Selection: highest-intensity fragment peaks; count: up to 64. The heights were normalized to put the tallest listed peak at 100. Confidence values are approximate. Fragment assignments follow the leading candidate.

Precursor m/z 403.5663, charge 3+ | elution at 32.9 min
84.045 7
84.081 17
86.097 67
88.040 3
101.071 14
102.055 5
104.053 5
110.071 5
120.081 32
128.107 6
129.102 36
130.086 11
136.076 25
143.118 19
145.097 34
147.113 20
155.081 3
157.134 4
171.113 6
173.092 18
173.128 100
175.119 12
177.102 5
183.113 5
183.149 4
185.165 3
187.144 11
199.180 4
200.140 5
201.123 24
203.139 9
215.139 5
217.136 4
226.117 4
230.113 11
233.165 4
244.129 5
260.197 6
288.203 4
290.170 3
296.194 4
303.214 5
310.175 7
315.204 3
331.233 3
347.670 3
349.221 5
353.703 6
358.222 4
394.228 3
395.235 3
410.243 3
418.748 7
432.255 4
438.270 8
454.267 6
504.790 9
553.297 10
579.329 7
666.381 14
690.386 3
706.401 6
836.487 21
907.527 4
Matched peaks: 147.11 -> y(1) +K, 310.18 -> y(2) +Y, 438.27 -> y(3) +K, 553.30 -> y(4) +D, 666.38 -> y(5) +L, 836.49 -> y(7) +GL, 418.75 -> y(7)^2, 907.53 -> y(8) +A, 454.27 -> y(8)^2, 504.79 -> y(9)^2 +T, 201.12 -> b(2) +TV, 129.10 -> y(1)-H2O, 130.09 -> y(1)-NH3, 183.11 -> b(2)-H2O, 173.13 -> a(2), 143.12 -> internal-GL-CO, 145.10 -> internal-TA-CO, 155.08 -> internal-TA-H2O, 171.11 -> internal-GL, 173.09 -> internal-TA, 230.11 -> internal-TAG, 244.13 -> internal-DK, 84.08 -> immonium K-NH3, 86.10 -> immonium L/I, 88.04 -> immonium D, 136.08 -> immonium Y
Likeliest peptide: TVTAGLLDKYK - 99%
Modifications: none
Formula: C55H93N13O17
Theoretical neutral mass: 1207.6812 Da
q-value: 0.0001
Neutral mass: 1207.677 Da
Residues whose order the peaks leave open: T1-V2, G5-L6

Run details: Digest: trypsin.